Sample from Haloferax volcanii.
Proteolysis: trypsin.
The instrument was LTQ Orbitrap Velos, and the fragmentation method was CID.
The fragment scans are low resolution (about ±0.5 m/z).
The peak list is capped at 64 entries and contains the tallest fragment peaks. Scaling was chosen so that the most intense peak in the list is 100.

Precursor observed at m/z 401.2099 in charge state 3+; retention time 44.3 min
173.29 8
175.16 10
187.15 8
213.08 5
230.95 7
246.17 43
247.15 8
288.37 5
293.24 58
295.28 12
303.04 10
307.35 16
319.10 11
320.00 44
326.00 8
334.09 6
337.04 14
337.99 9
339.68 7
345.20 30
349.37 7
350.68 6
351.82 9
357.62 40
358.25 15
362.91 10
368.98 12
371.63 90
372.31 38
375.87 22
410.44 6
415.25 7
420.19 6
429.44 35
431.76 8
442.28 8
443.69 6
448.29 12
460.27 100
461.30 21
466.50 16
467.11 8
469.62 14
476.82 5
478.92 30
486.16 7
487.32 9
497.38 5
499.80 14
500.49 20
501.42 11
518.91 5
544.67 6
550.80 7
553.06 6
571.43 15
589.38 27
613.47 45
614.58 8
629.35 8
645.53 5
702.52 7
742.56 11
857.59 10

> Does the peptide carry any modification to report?
Nope.

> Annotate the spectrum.
mz,ion
175.16,y1 +R
246.17,y2 +A
345.20,y3 +V
173.29,y3²⁺
460.27,y4 +D
589.38,y5 +E
295.28,y5²⁺
702.52,y6 +L
351.82,y6²⁺
467.11,y8²⁺ +DD
613.47,b5
307.35,b5²⁺
742.56,b6 +E
371.63,b6²⁺
857.59,b7 +D
429.44,b7²⁺
478.92,b8²⁺ +V
442.28,y4-H2O
362.91,b6-H2O²⁺
461.30,y4 isotope
614.58,b5 isotope

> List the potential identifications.
- LRDDLEDVAR: secure, 99%

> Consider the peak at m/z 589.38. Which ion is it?
The identity of the m/z 589.38 peak is y5: the last 5 residues (EDVAR), charge 1+.

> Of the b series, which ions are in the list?
b5, b6, b7 and b8.

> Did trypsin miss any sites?
Yes; the enzyme missed 1, after R2.

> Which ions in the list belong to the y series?
y1, y2, y3, y4, y5, y6 and y8.